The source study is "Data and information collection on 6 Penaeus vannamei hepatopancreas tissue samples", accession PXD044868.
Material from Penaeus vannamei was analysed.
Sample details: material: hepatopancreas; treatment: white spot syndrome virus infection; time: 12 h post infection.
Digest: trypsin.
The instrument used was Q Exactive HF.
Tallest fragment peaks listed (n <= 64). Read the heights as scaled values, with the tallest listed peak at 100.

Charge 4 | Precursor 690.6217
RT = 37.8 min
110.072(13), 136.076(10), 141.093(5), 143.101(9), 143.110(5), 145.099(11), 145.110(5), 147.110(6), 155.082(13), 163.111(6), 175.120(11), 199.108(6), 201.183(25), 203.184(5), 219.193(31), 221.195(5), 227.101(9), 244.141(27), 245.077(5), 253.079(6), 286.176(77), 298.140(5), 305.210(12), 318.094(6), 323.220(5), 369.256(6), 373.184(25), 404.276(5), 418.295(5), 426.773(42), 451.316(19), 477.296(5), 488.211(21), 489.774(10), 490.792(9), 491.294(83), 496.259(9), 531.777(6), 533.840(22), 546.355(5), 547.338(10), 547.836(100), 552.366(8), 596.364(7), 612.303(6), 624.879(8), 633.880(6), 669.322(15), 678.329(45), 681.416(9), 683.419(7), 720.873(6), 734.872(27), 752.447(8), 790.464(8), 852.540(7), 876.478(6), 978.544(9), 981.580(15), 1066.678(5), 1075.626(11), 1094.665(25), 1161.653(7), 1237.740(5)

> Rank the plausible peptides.
#1 (+304.21)-LQHPDDGSSNLLLSPEAETK(+304.21) | 99%

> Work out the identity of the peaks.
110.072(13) immonium H, 136.076(10) n/a, 141.093(5) n/a, 143.101(9) n/a, 143.110(5) n/a, 145.099(11) n/a, 145.110(5) n/a, 147.110(6) n/a, 155.082(13) n/a, 163.111(6) n/a, 175.120(11) n/a, 199.108(6) n/a, 201.183(25) n/a, 203.184(5) n/a, 219.193(31) n/a, 221.195(5) n/a, 227.101(9) n/a, 244.141(27) n/a, 245.077(5) n/a, 253.079(6) n/a, 286.176(77) n/a, 298.140(5) int. PEA, 305.210(12) tag ion, 318.094(6) n/a, 323.220(5) n/a, 369.256(6) n/a, 373.184(25) n/a, 404.276(5) n/a, 418.295(5) b1, 426.773(42) n/a, 451.316(19) y1, 477.296(5) n/a, 488.211(21) n/a, 489.774(10) y6++, 490.792(9) n/a, 491.294(83) n/a, 496.259(9) n/a, 531.777(6) n/a, 533.840(22) n/a, 546.355(5) b2, 547.338(10) n/a, 547.836(100) n/a, 552.366(8) y2, 596.364(7) n/a, 612.303(6) b9-H2O++, 624.879(8) n/a, 633.880(6) n/a, 669.322(15) b10-H2O++, 678.329(45) b10++, 681.416(9) y3, 683.419(7) b3, 720.873(6) n/a, 734.872(27) b11++, 752.447(8) y4, 790.464(8) n/a, 852.540(7) n/a, 876.478(6) n/a, 978.544(9) y6, 981.580(15) n/a, 1066.678(5) n/a, 1075.626(11) n/a, 1094.665(25) n/a, 1161.653(7) n/a, 1237.740(5) n/a

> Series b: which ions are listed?
b1, b2, b3, b10 and b11.